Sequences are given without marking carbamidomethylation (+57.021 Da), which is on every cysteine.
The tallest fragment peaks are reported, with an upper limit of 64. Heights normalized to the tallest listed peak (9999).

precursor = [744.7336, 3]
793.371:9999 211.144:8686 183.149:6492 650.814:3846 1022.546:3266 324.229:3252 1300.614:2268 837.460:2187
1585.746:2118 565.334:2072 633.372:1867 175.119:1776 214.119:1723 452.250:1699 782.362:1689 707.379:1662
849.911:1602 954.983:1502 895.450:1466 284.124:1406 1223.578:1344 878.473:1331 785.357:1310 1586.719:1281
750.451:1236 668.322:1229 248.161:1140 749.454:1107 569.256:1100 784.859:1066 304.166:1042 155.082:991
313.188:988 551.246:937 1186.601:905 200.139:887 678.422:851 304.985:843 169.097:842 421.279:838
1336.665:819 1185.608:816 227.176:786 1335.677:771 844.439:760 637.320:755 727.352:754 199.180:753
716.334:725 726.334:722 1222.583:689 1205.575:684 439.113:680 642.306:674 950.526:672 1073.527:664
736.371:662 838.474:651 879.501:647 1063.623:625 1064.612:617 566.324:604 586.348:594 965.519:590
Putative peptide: IPLPILPGMPMNNHGNYVVR, 99%
Modified residues: none | Chemical formula: C101H162N28O25S2 | Mass error: +3.7 ppm | Intensity explained: 52% | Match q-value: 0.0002 | Precursor neutral mass: 2231.179 Da | Order taken from the database: I1-P2, P7-G8, P10-N13, G15-V19
Fragment assignments: 793.37: y14++, 211.14: b2, 183.15: a2, 650.81: y11++, 324.23: b3, 1300.61: y11, 1585.75: y14, 175.12: y1, 707.38: y6, 849.91: y15++, 954.98: y17++, 785.36: y14-NH3++ M+1, 784.86: y14-NH3++, 155.08: internal-PG, 421.28: b4, 227.18: internal-IL, 844.44: y7, 199.18: internal-IL-CO, 716.33: y12++, 642.31: y11-NH3++

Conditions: Enzymatic digestion was performed using trypsin. Spectra were recorded on Q Exactive HF-X using HCD fragmentation.